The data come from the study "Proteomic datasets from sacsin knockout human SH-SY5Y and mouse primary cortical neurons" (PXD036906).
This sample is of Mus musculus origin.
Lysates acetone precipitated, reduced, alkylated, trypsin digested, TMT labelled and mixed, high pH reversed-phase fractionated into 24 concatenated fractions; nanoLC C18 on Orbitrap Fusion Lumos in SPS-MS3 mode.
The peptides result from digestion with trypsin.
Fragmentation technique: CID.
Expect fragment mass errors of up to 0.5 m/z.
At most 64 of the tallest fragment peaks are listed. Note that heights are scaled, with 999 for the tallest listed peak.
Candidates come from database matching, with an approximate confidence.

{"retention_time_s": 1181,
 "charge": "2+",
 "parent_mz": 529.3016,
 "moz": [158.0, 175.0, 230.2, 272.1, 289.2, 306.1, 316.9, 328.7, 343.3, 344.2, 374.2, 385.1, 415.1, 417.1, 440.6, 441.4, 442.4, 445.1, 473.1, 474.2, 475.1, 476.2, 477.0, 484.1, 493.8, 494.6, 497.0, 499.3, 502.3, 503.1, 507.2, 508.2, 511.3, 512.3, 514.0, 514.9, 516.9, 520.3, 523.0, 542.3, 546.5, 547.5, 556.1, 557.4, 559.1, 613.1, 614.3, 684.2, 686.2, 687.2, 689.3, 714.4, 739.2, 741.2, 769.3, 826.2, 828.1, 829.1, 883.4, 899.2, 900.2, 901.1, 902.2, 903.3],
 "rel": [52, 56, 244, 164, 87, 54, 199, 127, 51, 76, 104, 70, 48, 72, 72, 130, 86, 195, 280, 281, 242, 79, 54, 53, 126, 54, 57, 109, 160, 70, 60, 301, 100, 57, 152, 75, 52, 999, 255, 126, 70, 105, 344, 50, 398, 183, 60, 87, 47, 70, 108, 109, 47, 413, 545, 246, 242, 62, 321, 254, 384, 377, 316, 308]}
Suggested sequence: [TMT6plex]-SGAGGPLGGR
Confidence: secure
Formula: C41[13C]4H77N14[15N]O14 | Theoretical neutral mass: 1056.5879 Da | Error: +0.7 ppm | Explained intensity: 46% | Cleavages seen: 8 of 9 | Organism: Mus musculus | Observed mass: 1056.589 Da | Stretches of unproven order: P6-L7
Fragment ions:
* 158.0 = y1-NH3
* 175.0 = y1
* 289.2 = a1 or y3
* 316.9 = b1
* 374.2 = b2
* 385.1 = y4-NH3
* 417.1 = a3
* 445.1 = b3
* 474.2 = a4
* 484.1 = b4-H2O
* 502.3 = b4
* 503.1 = b4 13C
* 520.3 = prec-H2O^2
* 556.1 = y6
* 559.1 = b5
* 613.1 = y7
* 614.3 = y7 13C
* 684.2 = y8
* 741.2 = y9
* 769.3 = b7
* 826.2 = b8
* 883.4 = b9